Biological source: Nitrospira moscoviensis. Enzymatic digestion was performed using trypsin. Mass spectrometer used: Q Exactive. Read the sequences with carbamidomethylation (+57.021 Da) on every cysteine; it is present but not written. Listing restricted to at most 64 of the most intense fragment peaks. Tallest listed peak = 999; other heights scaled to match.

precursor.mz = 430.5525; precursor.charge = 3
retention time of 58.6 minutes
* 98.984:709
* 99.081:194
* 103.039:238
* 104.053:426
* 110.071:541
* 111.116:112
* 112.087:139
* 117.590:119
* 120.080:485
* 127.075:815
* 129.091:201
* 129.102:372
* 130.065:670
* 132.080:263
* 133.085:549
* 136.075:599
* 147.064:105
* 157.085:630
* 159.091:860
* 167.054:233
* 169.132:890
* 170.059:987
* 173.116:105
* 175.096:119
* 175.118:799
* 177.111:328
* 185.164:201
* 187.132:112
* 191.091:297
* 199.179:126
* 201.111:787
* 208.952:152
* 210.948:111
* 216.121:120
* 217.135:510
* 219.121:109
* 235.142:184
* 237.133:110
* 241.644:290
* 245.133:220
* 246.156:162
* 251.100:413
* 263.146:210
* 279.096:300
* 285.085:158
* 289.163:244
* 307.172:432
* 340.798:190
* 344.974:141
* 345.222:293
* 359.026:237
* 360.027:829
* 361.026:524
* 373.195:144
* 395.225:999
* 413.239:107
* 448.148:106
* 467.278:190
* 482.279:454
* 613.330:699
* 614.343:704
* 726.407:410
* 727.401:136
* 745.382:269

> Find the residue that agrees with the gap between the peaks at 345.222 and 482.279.
The gap amounts to 137.057; the matching residue is histidine (H) at residue mass 137.059.

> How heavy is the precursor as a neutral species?
From (m/z − 1.00728) × 3 we get 1288.636 Da.

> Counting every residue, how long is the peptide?
Its length is 10 residues.

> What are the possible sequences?
WDYVIMHVAR, probability 99%

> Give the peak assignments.
M immonium = 104.053; H immonium = 110.071; R-NH3 immonium = 112.087; Y immonium = 136.075; W immonium = 159.091; y3++ = 173.116; y1 = 175.118; y4++ = 241.644; y2 = 246.156; y3 = 345.222; y7++ = 413.239; y4 = 482.279; y5 = 613.330; y6 = 726.407

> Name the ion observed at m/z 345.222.
Assignment for m/z 345.222: y3, i.e. the last 3 residues (VAR), charge 1+.